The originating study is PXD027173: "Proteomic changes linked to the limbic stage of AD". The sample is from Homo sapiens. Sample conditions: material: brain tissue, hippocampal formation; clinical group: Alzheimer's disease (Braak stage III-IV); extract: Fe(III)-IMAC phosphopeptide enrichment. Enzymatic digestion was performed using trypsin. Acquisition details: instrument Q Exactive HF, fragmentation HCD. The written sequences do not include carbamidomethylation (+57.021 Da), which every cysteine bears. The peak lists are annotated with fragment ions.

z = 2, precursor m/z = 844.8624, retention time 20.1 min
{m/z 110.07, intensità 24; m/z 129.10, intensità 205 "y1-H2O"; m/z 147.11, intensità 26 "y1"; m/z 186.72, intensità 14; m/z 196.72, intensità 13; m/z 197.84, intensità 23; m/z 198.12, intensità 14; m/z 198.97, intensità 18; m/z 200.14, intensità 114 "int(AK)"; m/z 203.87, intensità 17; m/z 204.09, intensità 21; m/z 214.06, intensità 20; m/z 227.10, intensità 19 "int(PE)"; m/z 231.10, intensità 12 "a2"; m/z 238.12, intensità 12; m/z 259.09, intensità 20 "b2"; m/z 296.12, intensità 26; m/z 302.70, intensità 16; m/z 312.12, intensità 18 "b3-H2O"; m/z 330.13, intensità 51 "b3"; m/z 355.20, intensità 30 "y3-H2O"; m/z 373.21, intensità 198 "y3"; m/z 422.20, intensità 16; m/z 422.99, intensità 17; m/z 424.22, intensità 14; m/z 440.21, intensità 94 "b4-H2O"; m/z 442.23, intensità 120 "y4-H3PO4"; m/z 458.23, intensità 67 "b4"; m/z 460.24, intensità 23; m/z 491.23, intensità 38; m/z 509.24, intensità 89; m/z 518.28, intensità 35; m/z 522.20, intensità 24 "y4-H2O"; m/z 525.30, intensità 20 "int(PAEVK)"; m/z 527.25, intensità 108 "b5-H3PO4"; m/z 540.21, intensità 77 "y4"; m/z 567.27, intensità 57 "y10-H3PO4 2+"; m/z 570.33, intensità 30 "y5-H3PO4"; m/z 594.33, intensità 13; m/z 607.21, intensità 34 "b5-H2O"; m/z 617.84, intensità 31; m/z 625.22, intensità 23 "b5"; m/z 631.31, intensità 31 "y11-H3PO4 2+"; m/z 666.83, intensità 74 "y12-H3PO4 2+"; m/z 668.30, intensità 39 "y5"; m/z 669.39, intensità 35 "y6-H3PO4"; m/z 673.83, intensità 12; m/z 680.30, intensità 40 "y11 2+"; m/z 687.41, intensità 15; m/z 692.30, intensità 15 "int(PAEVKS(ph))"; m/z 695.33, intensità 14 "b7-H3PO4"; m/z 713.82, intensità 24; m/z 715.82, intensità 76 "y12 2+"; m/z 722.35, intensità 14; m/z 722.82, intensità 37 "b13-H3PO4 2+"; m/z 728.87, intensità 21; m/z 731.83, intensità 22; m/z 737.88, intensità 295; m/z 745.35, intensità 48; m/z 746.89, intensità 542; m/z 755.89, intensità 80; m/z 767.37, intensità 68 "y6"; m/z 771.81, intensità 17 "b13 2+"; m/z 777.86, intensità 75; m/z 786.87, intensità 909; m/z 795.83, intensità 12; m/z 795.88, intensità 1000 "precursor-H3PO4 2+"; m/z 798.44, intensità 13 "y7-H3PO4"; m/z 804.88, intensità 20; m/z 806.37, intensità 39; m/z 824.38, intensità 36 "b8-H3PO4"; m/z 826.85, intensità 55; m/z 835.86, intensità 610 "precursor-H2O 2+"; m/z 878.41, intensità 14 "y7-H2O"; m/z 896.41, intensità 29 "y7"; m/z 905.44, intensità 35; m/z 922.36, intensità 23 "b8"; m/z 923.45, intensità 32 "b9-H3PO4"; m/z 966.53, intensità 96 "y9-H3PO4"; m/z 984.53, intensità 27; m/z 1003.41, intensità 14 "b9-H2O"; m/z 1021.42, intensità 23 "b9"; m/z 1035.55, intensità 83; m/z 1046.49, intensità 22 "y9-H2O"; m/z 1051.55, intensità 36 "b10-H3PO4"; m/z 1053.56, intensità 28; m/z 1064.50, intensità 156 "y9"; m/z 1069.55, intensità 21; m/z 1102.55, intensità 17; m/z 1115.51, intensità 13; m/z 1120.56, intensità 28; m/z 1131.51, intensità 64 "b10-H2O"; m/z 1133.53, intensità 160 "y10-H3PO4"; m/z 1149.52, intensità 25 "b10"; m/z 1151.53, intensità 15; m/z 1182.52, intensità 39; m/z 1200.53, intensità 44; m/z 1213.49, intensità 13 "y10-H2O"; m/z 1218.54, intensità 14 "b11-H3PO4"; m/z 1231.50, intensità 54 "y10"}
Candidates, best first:
1. EEAKS(ph)PAEVKS(ph)PEK - secure, 99%
Modified residues: phosphorylation on S5 and phosphorylation on S11
Elemental formula: C65H111N17O31P2
Theoretical neutral mass: 1687.7107 Da
Precursor error: -0.3 ppm
Bonds covered: 10 of 13
Source protein: Neurofilament heavy polypeptide (NEFH, P12036)
Taxon: Homo sapiens
Stretches of unproven order: P6-A7, P12-E13